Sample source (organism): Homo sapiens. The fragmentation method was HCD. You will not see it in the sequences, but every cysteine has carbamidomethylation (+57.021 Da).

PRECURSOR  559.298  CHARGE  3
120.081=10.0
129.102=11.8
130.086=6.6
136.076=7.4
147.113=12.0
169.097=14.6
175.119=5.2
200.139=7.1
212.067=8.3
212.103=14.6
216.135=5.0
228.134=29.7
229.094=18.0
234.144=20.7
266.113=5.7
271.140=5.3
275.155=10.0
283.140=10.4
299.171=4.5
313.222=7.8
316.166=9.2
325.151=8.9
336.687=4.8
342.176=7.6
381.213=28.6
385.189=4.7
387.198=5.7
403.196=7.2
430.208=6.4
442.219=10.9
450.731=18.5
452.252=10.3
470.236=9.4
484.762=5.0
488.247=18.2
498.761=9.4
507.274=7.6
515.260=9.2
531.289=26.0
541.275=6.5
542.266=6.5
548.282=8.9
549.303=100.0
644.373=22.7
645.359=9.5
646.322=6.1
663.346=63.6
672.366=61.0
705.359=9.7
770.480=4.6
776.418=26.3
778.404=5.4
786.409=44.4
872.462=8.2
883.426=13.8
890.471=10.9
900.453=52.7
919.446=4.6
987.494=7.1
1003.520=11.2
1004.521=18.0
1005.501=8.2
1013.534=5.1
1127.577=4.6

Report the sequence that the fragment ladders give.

At charge 3+, a precursor m/z of 559.298 gives a neutral mass of 1674.872 Da.

y ions, from the C-terminus, starting at water plus a proton (19.018):
y1 147.113: +128.095 = K
y2 234.144: +87.031 = S
y3 381.213: +147.069 = F
y4 452.252: +71.039 = A
y5 549.303: +97.051 = P
y6 663.346: +114.043 = N
y8 890.471: +227.125 = a gap, perhaps A + R, or L/I + N, or Q + V
y9 1004.521: +114.050 = N
Between the last y ion and the whole peptide (MH+): 671.36 = an open gap

b ladder (N-terminus first), start = proton (1.007):
b ion 387.198: +386.191 = an open gap
b ion 488.247: +101.049 = T
b ion 672.366: +184.119 = a gap, perhaps A + L/I
b ion 786.409: +114.043 = N
b ion 900.453: +114.044 = N
b ion 1013.534: +113.081 = L/I
b ion 1127.577: +114.043 = N

From these steps alone: (386.191 Da)T(184.119 Da)NNLNPAFSK. L = Leu or Ile.

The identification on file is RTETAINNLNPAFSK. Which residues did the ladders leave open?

- RTE: calculated 386.191, observed 386.191
- AI: calculated 184.121, observed 184.119
The peptide's calculated mass is 1674.869 Da.

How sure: 99%
Peak identities: 120.081 -> immonium F, 129.102 -> y1-H2O, 130.086 -> y1-NH3, 147.113 -> y1, 169.097 -> int. PA, 200.139 -> int. IN-CO, 212.103 -> int. NP, 216.135 -> y2-H2O, 228.134 -> int. IN, 229.094 -> int. NN, 234.144 -> y2, 271.140 -> b5-H2O++, 275.155 -> y5++, 283.140 -> int. NPA, 299.171 -> int. AIN, 316.166 -> int. PAF, 336.687 -> b6++, 342.176 -> int. INN, 381.213 -> y3, 387.198 -> b3, 403.196 -> int. PAFS, 430.208 -> int. NPAF, 442.219 -> b8-NH3++, 450.731 -> b8++, 452.252 -> y4, 470.236 -> b4-H2O, 488.247 -> b4, 498.761 -> b9-NH3++, 507.274 -> b9++, 531.289 -> y5-H2O, 541.275 -> b5-H2O, 549.303 -> y5, 644.373 -> a6, 646.322 -> y6-NH3, 663.346 -> y6, 672.366 -> b6, 786.409 -> b7, 872.462 -> y8-H2O, 883.426 -> b8-NH3, 890.471 -> y8, 900.453 -> b8, 987.494 -> y9-NH3, 1004.521 -> y9, 1013.534 -> b9, 1127.577 -> b10